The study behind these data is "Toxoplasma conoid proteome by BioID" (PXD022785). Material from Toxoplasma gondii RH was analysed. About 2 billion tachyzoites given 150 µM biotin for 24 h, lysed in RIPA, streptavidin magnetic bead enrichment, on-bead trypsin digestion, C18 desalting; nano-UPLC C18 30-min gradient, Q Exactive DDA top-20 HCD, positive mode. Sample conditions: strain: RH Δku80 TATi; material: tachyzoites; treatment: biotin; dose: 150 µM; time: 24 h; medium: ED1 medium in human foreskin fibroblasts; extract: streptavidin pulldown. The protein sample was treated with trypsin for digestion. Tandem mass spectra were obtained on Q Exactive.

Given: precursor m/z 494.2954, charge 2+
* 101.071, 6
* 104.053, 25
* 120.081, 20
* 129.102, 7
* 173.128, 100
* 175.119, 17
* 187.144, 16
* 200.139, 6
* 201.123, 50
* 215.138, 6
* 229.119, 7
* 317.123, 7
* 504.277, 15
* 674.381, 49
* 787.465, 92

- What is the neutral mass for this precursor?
  986.576 Da, i.e. (m/z − 1.00728) × 2.

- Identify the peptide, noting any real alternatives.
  {"TVLGLEISR": "almost certain"}

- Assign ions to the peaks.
  y1 (175.12); y4 (504.28); y6 (674.38); y7 (787.47); b2 (201.12); a2 (173.13)

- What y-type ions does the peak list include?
  y1, y4, y6 and y7.

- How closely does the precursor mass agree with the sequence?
  That is an error of +0.2 ppm, since the calculated m/z is 494.2953.

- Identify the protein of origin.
  Acetyil CoA acetyltransferase/thiolase,putative (BN1205_042320, B9Q2W7), residues 184 to 192.